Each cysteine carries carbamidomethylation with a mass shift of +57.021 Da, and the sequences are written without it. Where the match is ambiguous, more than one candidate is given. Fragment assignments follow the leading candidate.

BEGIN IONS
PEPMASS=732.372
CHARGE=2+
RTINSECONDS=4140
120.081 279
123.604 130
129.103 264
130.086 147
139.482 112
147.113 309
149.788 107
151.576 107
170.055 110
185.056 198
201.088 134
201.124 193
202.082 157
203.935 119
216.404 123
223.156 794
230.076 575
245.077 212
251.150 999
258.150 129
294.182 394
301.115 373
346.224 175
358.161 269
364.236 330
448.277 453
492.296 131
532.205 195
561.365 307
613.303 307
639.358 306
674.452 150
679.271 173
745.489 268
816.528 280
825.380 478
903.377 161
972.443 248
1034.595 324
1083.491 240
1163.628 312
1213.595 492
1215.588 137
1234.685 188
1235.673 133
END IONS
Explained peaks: 147.113: y1 +K, 294.182: y2 +F, 613.303: y5 +GFD, 825.380: y7 +PD, 972.443: y8 +F, 1213.595: y10 +IQ, 251.150: b2 +HL, 364.236: b3 +I, 492.296: b4 +Q, 639.358: b5 +F, 129.103: y1-H2O, 130.086: y1-NH3, 1083.491: y9-NH3, 346.224: b3-H2O, 223.156: a2, 532.205: int PDGFD, 679.271: int PDGFDF, 120.081: immonium F
Candidate sequences:
1) HLIQFPDGFDFK (confident, 99%)
Monoisotopic mass: 1462.7245 Da
Matched intensity: 52%
Bonds covered: 7 of 11
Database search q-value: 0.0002
Residues the ladder does not order: H1-L2, P6-D7, G8-D10

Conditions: Species listed for the study: Lathyrus oleraceus and Aspergillus oryzae RIB40. Conditions of this sample: material: aqueous extract of colonized pea; time: 7 days; medium: whole yellow pea (solid-state fermentation). Protease used: trypsin. The measurements were made on Orbitrap Exploris 480.